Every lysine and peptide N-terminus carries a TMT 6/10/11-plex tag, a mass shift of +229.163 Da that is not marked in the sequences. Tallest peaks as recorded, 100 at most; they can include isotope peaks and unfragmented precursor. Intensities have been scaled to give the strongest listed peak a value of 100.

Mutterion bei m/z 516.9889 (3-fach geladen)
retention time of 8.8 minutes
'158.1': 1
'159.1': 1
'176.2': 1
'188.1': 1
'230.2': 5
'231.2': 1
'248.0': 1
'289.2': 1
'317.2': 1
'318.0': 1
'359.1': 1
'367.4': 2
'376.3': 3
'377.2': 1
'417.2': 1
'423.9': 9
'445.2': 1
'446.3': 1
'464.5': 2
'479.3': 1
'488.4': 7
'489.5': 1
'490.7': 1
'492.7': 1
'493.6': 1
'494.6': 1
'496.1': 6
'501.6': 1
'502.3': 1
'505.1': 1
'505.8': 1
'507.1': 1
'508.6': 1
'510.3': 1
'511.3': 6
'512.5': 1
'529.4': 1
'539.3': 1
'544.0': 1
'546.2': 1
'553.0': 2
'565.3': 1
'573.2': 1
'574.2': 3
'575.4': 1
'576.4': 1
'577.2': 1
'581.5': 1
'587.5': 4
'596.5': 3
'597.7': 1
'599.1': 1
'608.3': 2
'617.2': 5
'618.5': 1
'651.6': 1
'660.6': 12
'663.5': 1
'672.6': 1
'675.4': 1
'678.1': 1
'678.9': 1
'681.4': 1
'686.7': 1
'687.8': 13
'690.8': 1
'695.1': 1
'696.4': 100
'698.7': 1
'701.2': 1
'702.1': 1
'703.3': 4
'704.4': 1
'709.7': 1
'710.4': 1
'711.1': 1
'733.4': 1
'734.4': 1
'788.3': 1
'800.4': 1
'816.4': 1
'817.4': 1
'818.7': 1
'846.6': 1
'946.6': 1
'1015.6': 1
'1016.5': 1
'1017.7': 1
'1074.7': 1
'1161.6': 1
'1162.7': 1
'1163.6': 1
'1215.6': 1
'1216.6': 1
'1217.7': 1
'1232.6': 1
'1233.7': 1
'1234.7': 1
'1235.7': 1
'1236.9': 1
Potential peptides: {"SQEEIKK": "strong"}
Modified residues: only the fixed ones
Elemental formula: C60[13C]12H124N13[15N]3O20
Error: -2.8 ppm
Matched intensity: 20%
Neutral mass: 1547.945 Da
Residues whose order the peaks leave open: I5-K6
What each peak is:
y3++	423.9
y4++	488.4
precursor-H2O+++	511.3
y6++	617.2
b4	703.3
b6++	587.5
b3	574.2
y1	376.3
y5++	553.0
b3 iso1	575.4
b4 iso1	704.4
y1 iso1	377.2

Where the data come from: The biological material was derived from Homo sapiens. Sample conditions: material: nuclear lysate; extract: streptavidin enrichment of biotin-tagged chromatin proteins. The peptides come from proteins digested with trypsin. The fragmentation method was CID, and the measurements were made on LTQ Orbitrap. Fragment m/z values are accurate only to about 0.5.